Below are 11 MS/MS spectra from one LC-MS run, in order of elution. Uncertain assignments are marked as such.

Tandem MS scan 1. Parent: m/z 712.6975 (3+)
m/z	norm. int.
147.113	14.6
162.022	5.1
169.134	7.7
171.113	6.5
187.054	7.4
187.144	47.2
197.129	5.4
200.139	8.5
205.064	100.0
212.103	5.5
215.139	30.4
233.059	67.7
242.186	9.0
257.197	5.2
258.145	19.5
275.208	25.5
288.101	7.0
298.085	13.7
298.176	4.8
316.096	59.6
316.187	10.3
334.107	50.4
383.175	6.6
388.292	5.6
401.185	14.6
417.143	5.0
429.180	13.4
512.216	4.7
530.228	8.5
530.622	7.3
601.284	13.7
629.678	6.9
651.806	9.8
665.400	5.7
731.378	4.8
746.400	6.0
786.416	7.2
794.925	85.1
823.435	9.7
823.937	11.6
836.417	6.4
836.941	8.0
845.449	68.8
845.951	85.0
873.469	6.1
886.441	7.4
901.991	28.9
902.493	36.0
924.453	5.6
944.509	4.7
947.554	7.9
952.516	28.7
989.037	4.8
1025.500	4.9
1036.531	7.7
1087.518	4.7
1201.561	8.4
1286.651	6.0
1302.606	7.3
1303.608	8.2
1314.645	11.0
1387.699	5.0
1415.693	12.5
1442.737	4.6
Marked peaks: 147.113 y1+ | 275.208 y2+ | 388.292 y3+ | 665.400 y5+ | 746.400 y12++ | 794.925 y13++ | 845.449 y14++ | 901.991 y15++ | 952.516 y16++ | 257.197 y2-H2O+ | 786.416 y13-NH3++ | 836.941 y14-NH3++ | 298.176 TIT-H2O internal | 316.187 TIT internal | 845.951 y14++ isotope | 902.493 y15++ isotope
Match: C(cam)ATITPNAQRVEEYNLKK picked at isotope +1
Probability correct: 90%
Also possible: nothing close
Formula: C91H151N27O30S
Calculated monoisotopic mass: 2134.0841 Da
Matched intensity: 38%
Protein's organism: Acetivibrio thermocellus
Observed mass: 2135.071 Da (M+1 peak)
Order taken from the database: C1-A2, N7-E13, Y14-N15

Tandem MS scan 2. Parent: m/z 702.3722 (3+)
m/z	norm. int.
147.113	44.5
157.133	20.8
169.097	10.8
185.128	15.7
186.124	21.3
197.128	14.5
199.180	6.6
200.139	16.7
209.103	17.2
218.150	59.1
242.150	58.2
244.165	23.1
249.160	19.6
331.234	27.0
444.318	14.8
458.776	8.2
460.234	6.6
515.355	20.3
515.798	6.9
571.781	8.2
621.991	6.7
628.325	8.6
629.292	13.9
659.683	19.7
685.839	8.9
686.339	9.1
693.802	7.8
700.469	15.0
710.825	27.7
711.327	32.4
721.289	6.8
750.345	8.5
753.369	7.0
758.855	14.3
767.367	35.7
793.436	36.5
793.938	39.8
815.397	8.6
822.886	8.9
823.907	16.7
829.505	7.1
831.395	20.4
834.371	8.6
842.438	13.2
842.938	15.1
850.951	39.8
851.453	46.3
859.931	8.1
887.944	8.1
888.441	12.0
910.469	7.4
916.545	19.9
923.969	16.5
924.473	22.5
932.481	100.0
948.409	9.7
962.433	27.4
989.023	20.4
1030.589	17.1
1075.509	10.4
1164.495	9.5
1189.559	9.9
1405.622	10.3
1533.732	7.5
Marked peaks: 147.113 y1+ | 218.150 y2+ | 331.234 y3+ | 444.318 y4+ | 515.355 y5+ | 700.469 y6+ | 916.545 y8+ | 458.776 y8++ | 1030.589 y9+ | 515.798 y9++ | 793.436 y14++ | 850.951 y15++ | 932.481 y16++ | 621.991 y16+++ | 989.023 y17++ | 659.683 y17+++ | 242.150 b3+ | 962.433 b9+ | 1075.509 b10+ | 1189.559 b11+ | 1405.622 b13+ | 831.395 b15++ | 887.944 b16++ | 200.139 y2-H2O+ | 842.438 y15-NH3++ | 923.969 y16-NH3++ | 822.886 b15-NH3++ | 157.133 AI-CO internal | 185.128 AI internal | 793.938 y14++ isotope | 842.938 y15-NH3++ isotope | 851.453 y15++ isotope | 888.441 b16++ isotope | 924.473 y16-NH3++ isotope
Match: GAIYDGRDNLNSEK(cam)ALIAK
Probability correct: 75%
Also possible: nothing close
Observed mass: 2104.095 Da

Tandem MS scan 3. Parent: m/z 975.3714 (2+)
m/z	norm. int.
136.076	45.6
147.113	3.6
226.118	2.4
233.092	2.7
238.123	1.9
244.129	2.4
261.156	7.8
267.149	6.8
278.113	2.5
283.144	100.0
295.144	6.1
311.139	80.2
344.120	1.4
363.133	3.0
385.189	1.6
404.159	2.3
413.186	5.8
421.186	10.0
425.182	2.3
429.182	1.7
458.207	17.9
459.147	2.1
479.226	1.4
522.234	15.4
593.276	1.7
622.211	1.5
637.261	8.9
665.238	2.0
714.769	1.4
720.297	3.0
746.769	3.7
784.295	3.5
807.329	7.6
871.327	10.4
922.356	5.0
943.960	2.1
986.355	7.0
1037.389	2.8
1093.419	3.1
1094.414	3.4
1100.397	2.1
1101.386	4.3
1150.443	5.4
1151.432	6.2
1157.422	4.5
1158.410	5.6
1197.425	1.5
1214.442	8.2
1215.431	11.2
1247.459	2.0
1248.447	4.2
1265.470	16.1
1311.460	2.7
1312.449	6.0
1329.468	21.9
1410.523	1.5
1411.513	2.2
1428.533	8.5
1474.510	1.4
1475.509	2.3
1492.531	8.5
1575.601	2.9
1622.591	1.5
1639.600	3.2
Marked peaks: 147.113 y1+ | 261.156 y2+ | 421.186 y3+ | 522.234 y4+ | 637.261 y5+ | 784.295 y6+ | 871.327 y7+ | 986.355 y8+ | 1100.397 y9+ | 1157.422 y10+ | 1214.442 y11+ | 1329.468 y12+ | 665.238 y12++ | 1492.531 y13+ | 746.769 y13++ | 1639.600 y14+ | 311.139 b2+ | 458.207 b3+ | 244.129 y2-NH3+ | 404.159 y3-NH3+ | 720.297 y6-CH4SO+ | 807.329 y7-CH4SO+ | 922.356 y8-CH4SO+ | 1093.419 y10-CH4SO+ | 1150.443 y11-CH4SO+ | 1197.425 y11-NH3+ | 1265.470 y12-CH4SO+ | 1311.460 y12-H2O+ | 1312.449 y12-NH3+ | 1428.533 y13-CH4SO+ | 1474.510 y13-H2O+ | 1475.509 y13-NH3+ | 714.769 y13-CH4SO++ | 1575.601 y14-CH4SO+ | 283.144 a2+ | 267.149 FF-CO internal | 295.144 FF internal | 344.120 N(deam)GGN internal | 136.076 Imm-Y | 1094.414 y10-CH4SO+ isotope
Match: YFFYN(deam)GGNDSM(ox)DTC(cam)NK
Probability correct: 70%
Also possible: YFFYNGGN(deam)DSM(ox)DTC(cam)NK - 30%
Localization is not certain.
Observed mass: 1948.728 Da

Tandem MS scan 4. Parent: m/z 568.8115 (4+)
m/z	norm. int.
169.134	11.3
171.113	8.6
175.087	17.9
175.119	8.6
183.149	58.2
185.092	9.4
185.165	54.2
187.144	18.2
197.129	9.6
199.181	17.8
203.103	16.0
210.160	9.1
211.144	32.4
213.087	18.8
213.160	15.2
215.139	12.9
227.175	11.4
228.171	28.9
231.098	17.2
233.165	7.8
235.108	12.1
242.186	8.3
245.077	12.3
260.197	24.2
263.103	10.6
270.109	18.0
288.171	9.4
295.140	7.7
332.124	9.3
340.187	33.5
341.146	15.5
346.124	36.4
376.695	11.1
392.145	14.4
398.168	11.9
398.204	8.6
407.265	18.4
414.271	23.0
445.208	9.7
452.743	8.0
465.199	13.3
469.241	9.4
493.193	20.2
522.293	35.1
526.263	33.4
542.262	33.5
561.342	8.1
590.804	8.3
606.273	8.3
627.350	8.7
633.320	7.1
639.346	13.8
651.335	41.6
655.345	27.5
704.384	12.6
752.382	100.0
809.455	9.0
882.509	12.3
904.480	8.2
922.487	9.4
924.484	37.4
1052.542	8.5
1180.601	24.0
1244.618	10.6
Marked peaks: 260.197 y2+ | 407.265 y3+ | 522.293 y4+ | 651.335 y5+ | 752.382 y6+ | 376.695 y6++ | 922.487 y8+ | 228.171 b2+ | 882.509 b7+ | 704.384 b13++ | 242.186 y2-H2O+ | 633.320 y5-H2O+ | 904.480 y8-H2O+ | 452.743 y8-H2O++ | 1244.618 y12-H2O+ | 210.160 b2-H2O+ | 211.144 b2-NH3+ | 924.484 b17-H2O++ | 270.109 PDG internal | 340.187 PLE internal | 341.146 PDGA internal | 346.124 TED internal | 392.145 EDF internal | 398.168 PDGAG internal | 398.204 KPDG internal | 445.208 LEW(ox) internal | 493.193 TEDF internal | 542.262 PLEW(ox) internal | 655.345 PLEW(ox)I internal
Match: KVPLEW(ox)IKPDGAGLTEDFIK
Probability correct: 50%
Also possible: KVP(ox)LEWIKPDGAGLTEDFIK - 20%
Localization is not certain.
Observed mass: 2271.217 Da

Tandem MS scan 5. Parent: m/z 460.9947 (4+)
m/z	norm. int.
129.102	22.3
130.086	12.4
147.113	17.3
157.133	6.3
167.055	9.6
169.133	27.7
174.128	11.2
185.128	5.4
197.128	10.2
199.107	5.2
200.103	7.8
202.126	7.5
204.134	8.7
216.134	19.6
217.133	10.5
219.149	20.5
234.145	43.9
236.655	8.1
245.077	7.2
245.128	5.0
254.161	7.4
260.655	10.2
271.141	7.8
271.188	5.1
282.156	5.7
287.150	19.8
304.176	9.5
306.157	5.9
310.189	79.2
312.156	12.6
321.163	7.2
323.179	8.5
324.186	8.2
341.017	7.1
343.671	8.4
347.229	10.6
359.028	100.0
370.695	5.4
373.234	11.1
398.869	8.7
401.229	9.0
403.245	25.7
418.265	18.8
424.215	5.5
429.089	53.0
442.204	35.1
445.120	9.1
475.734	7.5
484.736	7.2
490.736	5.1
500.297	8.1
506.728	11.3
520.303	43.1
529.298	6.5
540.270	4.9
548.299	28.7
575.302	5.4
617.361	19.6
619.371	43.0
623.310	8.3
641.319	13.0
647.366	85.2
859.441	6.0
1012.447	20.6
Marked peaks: 147.113 y1+ | 234.145 y2+ | 347.229 y3+ | 418.265 y4+ | 617.361 y6+ | 403.245 b3+ | 202.126 b3++ | 500.297 b4+ | 647.366 b5+ | 324.186 b5++ | 129.102 y1-H2O+ | 130.086 y1-NH3+ | 216.134 y2-H2O+ | 529.298 y5-NH3+ | 490.736 y9-H2O++ | 540.270 y10-H2O++ | 219.149 a2+ | 619.371 a5+ | 271.141 AQA internal | 401.229 FRP internal | 548.299 FRPF internal
Match: VFRPFPVDELAQALSK plus an aluminium ion in place of three protons (+23.958 Da), site not determined
Probability correct: 90%
Also possible: nothing close
Protein's organism: Acetivibrio thermocellus
Observed mass: 1839.950 Da

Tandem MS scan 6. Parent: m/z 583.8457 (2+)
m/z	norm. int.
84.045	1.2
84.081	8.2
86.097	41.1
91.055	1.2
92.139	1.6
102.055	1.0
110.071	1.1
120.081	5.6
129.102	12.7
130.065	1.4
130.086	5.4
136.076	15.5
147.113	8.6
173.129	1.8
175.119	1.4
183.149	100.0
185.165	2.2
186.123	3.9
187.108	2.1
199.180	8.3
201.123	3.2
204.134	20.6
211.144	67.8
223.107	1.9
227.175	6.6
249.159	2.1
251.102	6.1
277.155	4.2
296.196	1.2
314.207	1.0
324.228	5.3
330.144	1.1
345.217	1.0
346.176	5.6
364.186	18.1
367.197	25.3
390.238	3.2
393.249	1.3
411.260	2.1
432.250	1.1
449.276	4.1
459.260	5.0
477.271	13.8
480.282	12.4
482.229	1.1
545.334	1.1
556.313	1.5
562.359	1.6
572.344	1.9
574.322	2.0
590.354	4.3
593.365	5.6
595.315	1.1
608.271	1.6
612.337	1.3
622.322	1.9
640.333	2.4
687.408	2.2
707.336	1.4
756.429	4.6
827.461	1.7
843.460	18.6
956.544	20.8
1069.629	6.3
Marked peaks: 147.113 y1+ | 204.134 y2+ | 367.197 y3+ | 480.282 y4+ | 593.365 y5+ | 756.429 y6+ | 843.460 y7+ | 956.544 y8+ | 1069.629 y9+ | 211.144 b2+ | 324.228 b3+ | 411.260 b4+ | 574.322 b5+ | 687.408 b6+ | 129.102 y1-H2O+ | 130.086 y1-NH3+ | 186.123 y2-H2O+ | 187.108 y2-NH3+ | 393.249 b4-H2O+ | 556.313 b5-H2O+ | 183.149 a2+ | 173.129 IS-CO internal | 199.180 LI-CO internal | 201.123 IS internal | 223.107 SY-CO internal | 227.175 LI internal | 249.159 YL-CO internal | 251.102 SY internal | 277.155 YL internal | 296.196 LIS-H2O internal | 314.207 LIS internal | 346.176 ISY-H2O internal | 364.186 ISY internal | 390.238 YLL internal | 477.271 LISY internal | 84.081 Imm-K-NH3 | 86.097 Imm-L/I | 136.076 Imm-Y
Match: PLISYLLYGK
Probability correct: 99%
Also possible: nothing close
Formula: C58H91N11O14
Calculated monoisotopic mass: 1165.6747 Da
Matched intensity: 90%
Protein's organism: Acetivibrio thermocellus
Observed mass: 1165.677 Da
Order taken from the database: none

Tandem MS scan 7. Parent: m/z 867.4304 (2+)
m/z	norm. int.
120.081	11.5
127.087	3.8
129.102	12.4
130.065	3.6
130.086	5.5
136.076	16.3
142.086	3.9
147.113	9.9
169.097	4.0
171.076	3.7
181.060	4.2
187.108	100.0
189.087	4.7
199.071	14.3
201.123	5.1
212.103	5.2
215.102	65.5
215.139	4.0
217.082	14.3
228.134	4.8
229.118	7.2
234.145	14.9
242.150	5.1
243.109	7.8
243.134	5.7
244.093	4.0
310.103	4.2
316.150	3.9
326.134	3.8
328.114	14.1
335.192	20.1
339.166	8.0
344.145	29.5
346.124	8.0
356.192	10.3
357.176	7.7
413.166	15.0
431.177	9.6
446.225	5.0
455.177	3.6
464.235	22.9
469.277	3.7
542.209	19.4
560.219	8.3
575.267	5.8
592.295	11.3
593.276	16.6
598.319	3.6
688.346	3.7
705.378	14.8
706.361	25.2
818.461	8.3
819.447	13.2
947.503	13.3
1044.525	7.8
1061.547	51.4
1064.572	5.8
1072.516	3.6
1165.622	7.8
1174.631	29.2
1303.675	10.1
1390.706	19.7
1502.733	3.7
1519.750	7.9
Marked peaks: 147.113 y1+ | 234.145 y2+ | 335.192 y3+ | 464.235 y4+ | 593.276 y5+ | 706.361 y6+ | 819.447 y7+ | 947.503 y8+ | 1061.547 y9+ | 1174.631 y10+ | 1303.675 y11+ | 1390.706 y12+ | 1519.750 y13+ | 215.102 b2+ | 344.145 b3+ | 431.177 b4+ | 560.219 b5+ | 129.102 y1-H2O+ | 130.086 y1-NH3+ | 446.225 y4-H2O+ | 575.267 y5-H2O+ | 688.346 y6-H2O+ | 1044.525 y9-NH3+ | 1502.733 y13-NH3+ | 326.134 b3-H2O+ | 413.166 b4-H2O+ | 542.209 b5-H2O+ | 187.108 a2+ | 316.150 a3+ | 171.076 TS-H2O internal | 189.087 TS internal | 199.071 ES-H2O internal | 201.123 VE-CO internal | 215.139 Q(deam)I-CO internal | 217.082 ES internal | 228.134 IN internal | 229.118 VE internal | 242.150 QI internal | 243.109 NQ internal | 243.134 Q(deam)I internal | 328.114 ESQ(deam)-H2O internal | 346.124 ESQ(deam) internal | 356.192 INQ internal | 357.176 Q(deam)IN internal | 469.277 INQI internal
Match: DVESQ(deam)INQILQ(deam)ETSK
Probability correct: 55%
Also possible: DVESQ(deam)INQ(deam)ILQETSK - 40%
Localization is not certain.
Protein's organism: Acetivibrio thermocellus
Observed mass: 1732.846 Da

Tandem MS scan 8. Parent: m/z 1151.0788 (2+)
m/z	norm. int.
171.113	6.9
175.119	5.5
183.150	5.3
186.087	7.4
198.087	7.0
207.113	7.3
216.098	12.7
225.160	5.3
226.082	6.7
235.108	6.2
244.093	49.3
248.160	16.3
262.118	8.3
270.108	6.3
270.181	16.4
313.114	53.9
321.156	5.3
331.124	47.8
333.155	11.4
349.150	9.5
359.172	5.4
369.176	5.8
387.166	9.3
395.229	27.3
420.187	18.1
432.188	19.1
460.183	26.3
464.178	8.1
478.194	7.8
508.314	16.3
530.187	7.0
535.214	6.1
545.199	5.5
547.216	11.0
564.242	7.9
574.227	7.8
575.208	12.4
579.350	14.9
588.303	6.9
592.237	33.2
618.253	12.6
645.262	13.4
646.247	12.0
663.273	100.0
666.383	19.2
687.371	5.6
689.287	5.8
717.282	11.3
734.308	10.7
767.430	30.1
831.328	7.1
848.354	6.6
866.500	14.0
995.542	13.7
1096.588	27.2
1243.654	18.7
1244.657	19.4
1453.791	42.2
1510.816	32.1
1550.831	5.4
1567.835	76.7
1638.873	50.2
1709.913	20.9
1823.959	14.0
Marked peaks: 248.160 y2+ | 395.229 y3+ | 508.314 y4+ | 579.350 y5+ | 666.383 y6+ | 767.430 y7+ | 866.500 y8+ | 995.542 y9+ | 1096.588 y10+ | 1243.654 y11+ | 1453.791 y13+ | 1510.816 y14+ | 1567.835 y15+ | 1638.873 y16+ | 1709.913 y17+ | 1823.959 y18+ | 244.093 b2+ | 331.124 b3+ | 478.194 b4+ | 592.237 b5+ | 663.273 b6+ | 734.308 b7+ | 848.354 b9+ | 226.082 b2-H2O+ | 313.114 b3-H2O+ | 460.183 b4-H2O+ | 574.227 b5-H2O+ | 575.208 b5-NH3+ | 645.262 b6-H2O+ | 646.247 b6-NH3+ | 717.282 b7-NH3+ | 831.328 b9-NH3+ | 216.098 a2+ | 564.242 a5+ | 186.087 NA internal | 207.113 SF-CO internal | 235.108 SF internal | 262.118 FN internal | 333.155 FNA internal | 349.150 SFN internal | 420.187 SFNA internal | 588.303 PLFTE internal | 687.371 PLFTEV internal | 1244.657 y11+ isotope
Match: AD(cam)SFNAAGGPLFTEVTSALFTK
Probability correct: 35%
Also possible: (cam)-ADSFNAAGGPLFTEVTSALFTK - 30%
Localization is not certain.
Observed mass: 2300.143 Da

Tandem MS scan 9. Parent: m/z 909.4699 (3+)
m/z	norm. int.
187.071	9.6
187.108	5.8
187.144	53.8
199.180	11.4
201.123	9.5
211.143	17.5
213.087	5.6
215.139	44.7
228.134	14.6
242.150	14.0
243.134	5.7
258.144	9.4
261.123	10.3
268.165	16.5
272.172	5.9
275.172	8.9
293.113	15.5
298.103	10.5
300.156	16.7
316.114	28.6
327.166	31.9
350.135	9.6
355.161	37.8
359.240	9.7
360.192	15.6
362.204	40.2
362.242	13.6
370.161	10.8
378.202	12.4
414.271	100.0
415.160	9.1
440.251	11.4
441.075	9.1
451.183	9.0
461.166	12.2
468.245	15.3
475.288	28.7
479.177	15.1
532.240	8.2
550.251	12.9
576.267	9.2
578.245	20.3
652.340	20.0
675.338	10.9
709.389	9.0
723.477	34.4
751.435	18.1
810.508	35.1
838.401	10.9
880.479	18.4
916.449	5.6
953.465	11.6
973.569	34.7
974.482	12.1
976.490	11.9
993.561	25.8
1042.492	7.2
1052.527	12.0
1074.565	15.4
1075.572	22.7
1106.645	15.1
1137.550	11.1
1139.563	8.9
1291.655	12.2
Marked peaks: 275.172 y2+ | 362.204 y3+ | 475.288 y4+ | 751.435 y6+ | 880.479 y7+ | 993.561 y8+ | 1106.645 y9+ | 1074.565 y19++ | 187.071 b2+ | 316.114 b3+ | 479.177 b4+ | 578.245 b5+ | 258.144 y2-NH3+ | 298.103 b3-H2O+ | 461.166 b4-H2O+ | 1042.492 b10-H2O+ | 451.183 a4+ | 550.251 a5+ | 350.135 GEY internal | 360.192 YVP internal
Match: EGEYVPLTGNQTGC(cam)LLLEYILSQK picked at isotope +1
Probability correct: 90%
Also possible: nothing close
Formula: C121H193N29O40S
Calculated monoisotopic mass: 2724.3680 Da
Matched intensity: 30%
Protein's organism: Acetivibrio thermocellus
Observed mass: 2725.388 Da (M+1 peak)
Order taken from the database: E1-G2, P6-L15, Y19-I20, Q23-K24

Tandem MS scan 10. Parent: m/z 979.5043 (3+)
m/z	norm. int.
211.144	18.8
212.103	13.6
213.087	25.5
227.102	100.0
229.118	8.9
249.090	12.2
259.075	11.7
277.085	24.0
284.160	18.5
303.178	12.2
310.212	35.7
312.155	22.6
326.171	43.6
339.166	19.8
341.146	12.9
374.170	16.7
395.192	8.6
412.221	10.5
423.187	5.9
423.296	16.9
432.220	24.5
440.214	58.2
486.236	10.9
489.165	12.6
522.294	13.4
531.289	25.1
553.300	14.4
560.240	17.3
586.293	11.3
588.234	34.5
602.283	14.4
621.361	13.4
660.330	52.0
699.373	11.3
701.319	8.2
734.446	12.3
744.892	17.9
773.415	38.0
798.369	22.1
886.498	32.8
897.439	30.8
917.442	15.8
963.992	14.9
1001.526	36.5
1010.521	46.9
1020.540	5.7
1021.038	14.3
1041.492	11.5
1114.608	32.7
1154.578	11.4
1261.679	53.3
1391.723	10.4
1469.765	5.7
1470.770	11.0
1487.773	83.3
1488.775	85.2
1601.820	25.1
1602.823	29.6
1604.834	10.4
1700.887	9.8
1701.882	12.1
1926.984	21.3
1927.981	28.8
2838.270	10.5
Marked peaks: 303.178 y2+ | 432.220 y3+ | 531.289 y4+ | 660.330 y5+ | 773.415 y6+ | 886.498 y7+ | 1001.526 y8+ | 1114.608 y9+ | 1261.679 y10+ | 1487.773 y12+ | 1601.820 y13+ | 1700.887 y14+ | 1926.984 y16+ | 963.992 y16++ | 1020.540 y17++ | 277.085 b2+ | 489.165 b4+ | 588.234 b5+ | 798.369 b7+ | 897.439 b8+ | 1010.521 b9+ | 1469.765 y12-H2O+ | 213.087 b2-CH4SO+ | 259.075 b2-H2O+ | 249.090 a2+ | 560.240 a5+ | 211.144 PL internal | 212.103 NP internal | 227.102 EP internal | 229.118 EV internal | 310.212 VPL internal | 312.155 PDV internal | 326.171 PEV internal | 341.146 NPE internal | 374.170 PEF internal | 423.296 PLVI internal | 440.214 PEVN internal | 522.294 PDVPL internal | 602.283 PEFLD internal | 621.361 PDVPLV internal | 1488.775 y12+ isotope | 1602.823 y13+ isotope | 1701.882 y14+ isotope | 1927.981 y16+ isotope
Match: M(ox)EPDVPLVIPEVNPEFLDLIEVQ(deam)QR
Probability correct: 95%
Also possible: nothing close
Formula: C132H210N30O43S
Calculated monoisotopic mass: 2935.4889 Da
Matched intensity: 84%
Protein's organism: Methanothermobacter thermautotrophicus
Observed mass: 2935.491 Da
Order taken from the database: M1-E2, P3-D4, P6-L7, P10-E11, P14-E15, Q24-R25

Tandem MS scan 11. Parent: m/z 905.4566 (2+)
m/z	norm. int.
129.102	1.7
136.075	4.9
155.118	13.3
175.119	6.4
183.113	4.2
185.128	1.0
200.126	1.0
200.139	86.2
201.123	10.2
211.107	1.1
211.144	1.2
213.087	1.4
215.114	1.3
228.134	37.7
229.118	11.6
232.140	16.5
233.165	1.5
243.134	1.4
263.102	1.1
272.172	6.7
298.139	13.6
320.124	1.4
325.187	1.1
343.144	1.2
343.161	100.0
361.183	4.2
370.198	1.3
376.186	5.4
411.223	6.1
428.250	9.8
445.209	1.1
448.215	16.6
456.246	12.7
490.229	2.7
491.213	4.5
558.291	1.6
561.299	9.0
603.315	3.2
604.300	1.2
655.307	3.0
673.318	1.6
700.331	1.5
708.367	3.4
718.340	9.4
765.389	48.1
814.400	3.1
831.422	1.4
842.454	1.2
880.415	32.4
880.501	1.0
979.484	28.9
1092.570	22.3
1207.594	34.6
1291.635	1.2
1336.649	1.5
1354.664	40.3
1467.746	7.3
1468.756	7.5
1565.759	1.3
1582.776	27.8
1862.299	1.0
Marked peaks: 175.119 y1+ | 232.140 y2+ | 361.183 y3+ | 448.215 y4+ | 561.299 y5+ | 708.367 y6+ | 765.389 y7+ | 880.415 y8+ | 979.484 y9+ | 1092.570 y10+ | 1207.594 y11+ | 604.300 y11++ | 1354.664 y12+ | 1467.746 y13+ | 1582.776 y14+ | 228.134 b2+ | 343.161 b3+ | 456.246 b4+ | 603.315 b5+ | 718.340 b6+ | 831.422 b7+ | 215.114 y2-NH3+ | 1336.649 y12-H2O+ | 1565.759 y14-NH3+ | 700.331 b6-H2O+ | 200.139 a2+ | 428.250 a4+ | 183.113 IS-H2O internal | 201.123 IS internal | 229.118 ID internal | 263.102 FD internal | 320.124 DGF internal | 376.186 DIF internal | 491.213 DIFD internal | 1468.756 y13+ isotope
Match: (cam)-GIDIFDLVDGFISEGR
Probability correct: 65%
Also possible: nothing close
Observed mass: 1808.899 Da

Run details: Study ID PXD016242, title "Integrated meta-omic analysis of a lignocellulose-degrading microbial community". The digesting enzyme was trypsin. How were the spectra acquired? On Q Exactive, using HCD.